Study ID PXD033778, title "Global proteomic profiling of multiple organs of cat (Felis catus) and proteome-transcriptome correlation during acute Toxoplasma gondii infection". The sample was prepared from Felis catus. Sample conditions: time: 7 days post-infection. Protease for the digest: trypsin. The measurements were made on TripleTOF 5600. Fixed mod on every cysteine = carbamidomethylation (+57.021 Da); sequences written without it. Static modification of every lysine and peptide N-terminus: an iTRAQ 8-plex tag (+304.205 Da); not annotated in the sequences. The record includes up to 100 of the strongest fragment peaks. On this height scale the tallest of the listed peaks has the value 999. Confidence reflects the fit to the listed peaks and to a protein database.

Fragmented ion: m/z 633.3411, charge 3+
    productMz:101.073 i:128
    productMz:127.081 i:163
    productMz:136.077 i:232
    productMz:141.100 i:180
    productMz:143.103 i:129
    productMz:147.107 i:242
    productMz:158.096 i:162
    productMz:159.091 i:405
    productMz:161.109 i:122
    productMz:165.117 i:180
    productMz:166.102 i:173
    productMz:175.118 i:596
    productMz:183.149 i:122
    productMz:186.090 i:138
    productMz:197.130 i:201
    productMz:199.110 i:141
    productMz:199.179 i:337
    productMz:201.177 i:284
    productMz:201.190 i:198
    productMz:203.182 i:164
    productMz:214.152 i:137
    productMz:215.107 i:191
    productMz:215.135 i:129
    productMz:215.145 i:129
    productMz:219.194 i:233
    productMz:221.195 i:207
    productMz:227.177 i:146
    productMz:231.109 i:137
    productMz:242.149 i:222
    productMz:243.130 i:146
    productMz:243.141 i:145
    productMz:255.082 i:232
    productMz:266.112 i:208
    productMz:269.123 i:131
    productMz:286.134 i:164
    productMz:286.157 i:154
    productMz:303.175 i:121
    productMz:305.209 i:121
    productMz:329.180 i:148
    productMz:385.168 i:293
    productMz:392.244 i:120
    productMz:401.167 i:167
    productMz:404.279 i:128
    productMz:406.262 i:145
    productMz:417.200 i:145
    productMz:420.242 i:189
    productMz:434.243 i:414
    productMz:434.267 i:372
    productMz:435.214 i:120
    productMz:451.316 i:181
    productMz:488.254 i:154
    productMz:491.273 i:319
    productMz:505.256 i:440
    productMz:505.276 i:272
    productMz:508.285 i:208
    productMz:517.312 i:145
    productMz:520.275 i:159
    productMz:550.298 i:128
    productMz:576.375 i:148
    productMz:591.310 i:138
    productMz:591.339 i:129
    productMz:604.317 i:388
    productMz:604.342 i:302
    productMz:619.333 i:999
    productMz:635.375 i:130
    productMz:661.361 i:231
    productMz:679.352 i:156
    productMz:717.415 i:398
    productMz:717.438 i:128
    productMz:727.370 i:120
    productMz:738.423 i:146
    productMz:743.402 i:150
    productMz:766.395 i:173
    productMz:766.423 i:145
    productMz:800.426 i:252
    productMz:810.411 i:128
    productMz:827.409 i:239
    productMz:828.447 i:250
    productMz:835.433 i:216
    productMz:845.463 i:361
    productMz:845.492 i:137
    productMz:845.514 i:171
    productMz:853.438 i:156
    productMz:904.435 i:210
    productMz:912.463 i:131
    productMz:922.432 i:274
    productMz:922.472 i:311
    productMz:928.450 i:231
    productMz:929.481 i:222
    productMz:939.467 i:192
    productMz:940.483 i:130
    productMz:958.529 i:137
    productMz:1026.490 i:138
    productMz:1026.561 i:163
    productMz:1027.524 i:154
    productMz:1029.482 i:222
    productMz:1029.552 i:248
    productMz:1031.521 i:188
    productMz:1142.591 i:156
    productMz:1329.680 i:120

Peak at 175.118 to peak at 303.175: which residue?
Gap: 128.057 | Match: glutamine (Q) | Residue mass: 128.059

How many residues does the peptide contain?
Length: 14 residues.

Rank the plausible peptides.
EGQFSSLQLVAMQR 0.99

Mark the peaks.
y1+ = 175.118, y2+ = 303.175, cleaved tag = 305.209, SLQ internal = 329.180, a1+ = 406.262, b2+ = 491.273, y4+ = 505.256, a3+ = 591.339, y5+ = 604.317, b3+ = 619.333, y6+ = 717.415, b4+ = 766.395, y7-NH3+ = 828.447, b5-H2O+ = 835.433, y7+ = 845.463, b5+ = 853.438, a6+ = 912.463, b6-H2O+ = 922.472, b6+ = 940.483

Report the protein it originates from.
EPH receptor B6 (EPHB6, A0ABI7Y259), residues 755 to 768.